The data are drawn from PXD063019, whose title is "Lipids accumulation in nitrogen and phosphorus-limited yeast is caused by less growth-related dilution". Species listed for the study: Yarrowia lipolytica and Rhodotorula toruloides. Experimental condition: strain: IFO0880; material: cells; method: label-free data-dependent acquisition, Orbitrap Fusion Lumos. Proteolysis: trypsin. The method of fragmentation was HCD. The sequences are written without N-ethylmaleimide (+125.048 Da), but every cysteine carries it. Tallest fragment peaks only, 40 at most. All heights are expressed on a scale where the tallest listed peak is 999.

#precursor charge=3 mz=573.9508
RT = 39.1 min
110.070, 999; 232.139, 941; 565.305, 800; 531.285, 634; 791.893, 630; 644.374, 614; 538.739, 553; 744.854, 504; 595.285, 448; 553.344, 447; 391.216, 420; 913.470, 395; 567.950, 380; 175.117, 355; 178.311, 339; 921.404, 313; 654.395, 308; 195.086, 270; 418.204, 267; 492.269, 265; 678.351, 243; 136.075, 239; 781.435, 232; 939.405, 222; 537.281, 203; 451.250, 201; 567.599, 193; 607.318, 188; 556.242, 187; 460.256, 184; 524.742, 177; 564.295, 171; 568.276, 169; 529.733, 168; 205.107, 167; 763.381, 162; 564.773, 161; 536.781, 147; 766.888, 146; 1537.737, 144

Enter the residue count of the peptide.
Number of residues: 16.

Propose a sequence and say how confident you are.
* HGGLQEDTTHLIADGR [99%]

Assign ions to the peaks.
Imm-H 110.070
y1 175.117
b2 195.086
y2 232.139
y7^2+ 391.216
y4 418.204
y9^2+ 492.269
b10-18^2+ 529.733
y5 531.285
b10^2+ 538.739
prec-18^3+ 567.950
prec-17^3+ 568.276
b11^2+ 595.285
y6 644.374
b13-18^2+ 678.351
b14^2+ 744.854
y14^2+ 763.381
y7 781.435
y15^2+ 791.893
b9-18 921.404
b9 939.405